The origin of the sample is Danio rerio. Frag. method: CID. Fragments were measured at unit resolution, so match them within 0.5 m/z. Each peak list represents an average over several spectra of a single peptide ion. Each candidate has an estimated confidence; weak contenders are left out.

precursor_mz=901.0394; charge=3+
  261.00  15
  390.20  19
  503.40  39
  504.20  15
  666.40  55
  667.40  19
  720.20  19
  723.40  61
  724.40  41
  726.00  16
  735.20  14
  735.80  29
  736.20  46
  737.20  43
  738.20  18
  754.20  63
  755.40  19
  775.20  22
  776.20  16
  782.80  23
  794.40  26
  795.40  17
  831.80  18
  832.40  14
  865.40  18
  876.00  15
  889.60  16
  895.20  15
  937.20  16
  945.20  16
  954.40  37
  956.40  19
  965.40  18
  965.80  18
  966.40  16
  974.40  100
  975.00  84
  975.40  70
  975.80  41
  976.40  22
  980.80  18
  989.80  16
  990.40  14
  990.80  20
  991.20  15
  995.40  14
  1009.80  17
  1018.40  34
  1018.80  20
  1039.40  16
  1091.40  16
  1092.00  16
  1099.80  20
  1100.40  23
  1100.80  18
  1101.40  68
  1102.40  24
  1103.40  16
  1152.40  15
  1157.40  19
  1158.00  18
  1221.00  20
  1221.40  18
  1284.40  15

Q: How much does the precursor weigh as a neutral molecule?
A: First m/z − 1.00728, then × 3: 2700.096 Da.

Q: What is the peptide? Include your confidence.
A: DC[Carbamidomethyl]NNSYPGMITDTMFC[Carbamidomethyl]AGYLEGGK 99%

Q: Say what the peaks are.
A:
  390.20 y4
  503.40 y5
  666.40 y6
  723.40 y7
  794.40 y8
  954.40 y9
  1101.40 y10
  775.20 y14++
  831.80 y15++
  974.40 y18++
  754.20 b6
  1039.40 b9
  1152.40 b10
  735.20 b13++
  989.80 b17++
  1018.40 b18++
  1100.40 b19++
  1221.00 b21++
  736.20 b6-H2O
  865.40 b15-H2O++
  895.20 parent-H2O+++
  795.40 y8 M+1
  1102.40 y10 M+1

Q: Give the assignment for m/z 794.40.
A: m/z 794.40 is labelled y8, which refers to the last 8 residues (AGYLEGGK), charge 1+.

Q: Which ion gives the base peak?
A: Peak at m/z 974.40, assigned y18++: the last 18 residues (PGMITDTMFCAGYLEGGK), charge 2+.